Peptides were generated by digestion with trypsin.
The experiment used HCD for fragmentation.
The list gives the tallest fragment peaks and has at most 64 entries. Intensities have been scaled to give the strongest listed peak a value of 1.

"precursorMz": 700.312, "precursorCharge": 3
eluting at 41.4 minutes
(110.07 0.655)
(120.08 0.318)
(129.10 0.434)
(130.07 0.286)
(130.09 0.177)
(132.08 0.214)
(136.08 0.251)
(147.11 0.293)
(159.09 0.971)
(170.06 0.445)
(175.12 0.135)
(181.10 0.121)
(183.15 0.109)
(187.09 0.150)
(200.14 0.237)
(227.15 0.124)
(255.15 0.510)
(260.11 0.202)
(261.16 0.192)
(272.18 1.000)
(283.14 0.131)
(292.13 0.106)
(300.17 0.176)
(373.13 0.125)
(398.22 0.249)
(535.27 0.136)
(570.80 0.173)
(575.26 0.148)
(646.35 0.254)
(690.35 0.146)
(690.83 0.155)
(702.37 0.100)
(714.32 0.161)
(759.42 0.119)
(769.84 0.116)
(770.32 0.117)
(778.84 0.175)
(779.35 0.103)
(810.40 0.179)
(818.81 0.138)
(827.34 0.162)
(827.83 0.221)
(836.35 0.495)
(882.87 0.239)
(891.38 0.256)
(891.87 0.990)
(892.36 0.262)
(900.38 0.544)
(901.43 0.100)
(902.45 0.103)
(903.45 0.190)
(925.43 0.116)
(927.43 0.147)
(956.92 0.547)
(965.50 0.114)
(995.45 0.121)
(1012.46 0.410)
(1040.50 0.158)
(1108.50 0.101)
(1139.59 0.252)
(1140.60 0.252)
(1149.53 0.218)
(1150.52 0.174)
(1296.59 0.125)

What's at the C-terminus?
Lysine [K].

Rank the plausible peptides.
WLQDEMFHSDFQHHNK
P(correct): 99%

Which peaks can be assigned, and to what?
a_2 = 272.18, y_14-NH3++ = 891.87, immonium W = 159.09, immonium H = 110.07, y_15++ = 956.92, y_14++ = 900.38, y_13++ = 836.35, y_1-H2O = 129.10, y_8 = 1012.46, immonium F = 120.08, y_1 = 147.11, y_14-H2O++ = 891.38, y_3 = 398.22, y_13-NH3++ = 827.83, y_9 = 1149.53, y_2 = 261.16, y_6 = 810.40, y_1-NH3 = 130.09, b_2 = 300.17, y_12++ = 778.84, y_13-H2O++ = 827.34, y_11++ = 714.32, y_9++ = 575.26, y_4 = 535.27, y_10 = 1296.59, internal QDE = 373.13, y_8-NH3 = 995.45, y_12-NH3++ = 770.32, y_7 = 925.43, y_12-H2O++ = 769.84

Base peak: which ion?
m/z 272.18, ion a_2, the first 2 residues (WL), charge 1+, minus CO.

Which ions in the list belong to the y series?
y1, y2, y3, y4, y6, y7, y8, y9, y10, y11, y12, y13, y14 and y15.

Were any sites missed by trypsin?
It has none.

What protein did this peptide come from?
Cytoskeleton-associated protein 5 (CKAP5, Q14008, Homo sapiens), residues 1207 to 1222; it is shared, with other genes numbering 1.